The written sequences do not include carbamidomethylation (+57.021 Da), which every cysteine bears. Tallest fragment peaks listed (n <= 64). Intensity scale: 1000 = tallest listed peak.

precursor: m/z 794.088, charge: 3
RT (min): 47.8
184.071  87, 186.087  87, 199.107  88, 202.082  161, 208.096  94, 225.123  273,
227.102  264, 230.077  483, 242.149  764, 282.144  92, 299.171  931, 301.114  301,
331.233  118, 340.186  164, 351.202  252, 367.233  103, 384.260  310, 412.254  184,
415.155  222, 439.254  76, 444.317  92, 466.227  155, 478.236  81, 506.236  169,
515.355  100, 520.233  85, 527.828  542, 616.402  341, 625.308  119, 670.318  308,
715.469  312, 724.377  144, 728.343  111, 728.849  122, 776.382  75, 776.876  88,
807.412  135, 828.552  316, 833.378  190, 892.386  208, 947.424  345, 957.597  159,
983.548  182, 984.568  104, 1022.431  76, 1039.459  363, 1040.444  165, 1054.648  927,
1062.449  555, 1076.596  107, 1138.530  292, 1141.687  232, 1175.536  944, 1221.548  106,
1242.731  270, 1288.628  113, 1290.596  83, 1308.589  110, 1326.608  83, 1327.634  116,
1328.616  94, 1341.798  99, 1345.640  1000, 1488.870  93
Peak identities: 331.233 y3; 444.317 y4; 515.355 y5; 616.402 y6; 715.469 y7; 828.552 y8; 957.597 y9; 1054.648 y10; 527.828 y10++; 1141.687 y11; 1242.731 y12; 1341.798 y13; 1488.870 y14; 983.548 y19++; 230.077 b2; 301.114 b3; 415.155 b4; 892.386 b9; 1039.459 b10; 520.233 b10++; 1138.530 b11; 1326.608 b13; 1022.431 b10-NH3; 1308.589 b13-H2O; 202.082 a2; 186.087 int(AN); 199.107 int(PE-CO); 227.102 int(PE); 340.186 int(PEL); 439.254 int(PELV); 625.308 int(PATHAF)
Peptide matches: {"NDANPATHAFVTSPELVTALAIK": 0.99}
Elemental formula: C106H170N28O34
Protein match: Aconitate hydratase, mitochondrial (NEZAVI_LOCUS6072, A0A9P0H5S3)
Taxon: Nezara viridula
Observed mass: 2379.242 Da
Residues whose order the peaks leave open: N1-D2, P5-A9, A21-K23

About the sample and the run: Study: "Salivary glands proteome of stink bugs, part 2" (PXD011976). The analysed material came from Nezara viridula. The sample: material: salivary glands; sex and stage: mature female; extract: soluble protein extract, trypsin digest. enzyme=trypsin. Instrument for these spectra: Q Exactive Plus.